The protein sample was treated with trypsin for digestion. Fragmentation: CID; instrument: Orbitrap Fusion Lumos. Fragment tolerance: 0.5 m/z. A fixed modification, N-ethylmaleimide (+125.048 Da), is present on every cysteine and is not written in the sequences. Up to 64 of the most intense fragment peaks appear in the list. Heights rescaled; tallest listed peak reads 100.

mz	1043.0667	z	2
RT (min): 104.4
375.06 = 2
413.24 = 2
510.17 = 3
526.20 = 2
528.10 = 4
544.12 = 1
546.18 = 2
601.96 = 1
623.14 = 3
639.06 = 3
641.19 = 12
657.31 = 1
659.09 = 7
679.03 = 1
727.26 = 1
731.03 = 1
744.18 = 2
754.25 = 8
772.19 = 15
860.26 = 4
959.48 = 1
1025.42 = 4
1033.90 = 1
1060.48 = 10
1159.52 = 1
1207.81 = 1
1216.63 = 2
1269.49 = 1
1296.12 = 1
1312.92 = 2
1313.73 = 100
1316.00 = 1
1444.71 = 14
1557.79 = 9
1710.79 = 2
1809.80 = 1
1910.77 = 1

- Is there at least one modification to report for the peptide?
  No, nothing to report.

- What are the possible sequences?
  IIDSVLMPGVTVEEGAVVTR
Confidence: firm

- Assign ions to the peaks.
  - 375.06: y3
- 510.17: b5-H2O
- 623.14: b6-H2O
- 641.19: b6
- 754.25: b7-H2O
- 772.19: b7
- 860.26: y8
- 959.48: y9
- 1025.42: b10
- 1060.48: y10
- 1216.63: y12
- 1313.73: y13
- 1444.71: y14
- 1557.79: y15
- 1710.79: b17
- 1809.80: b18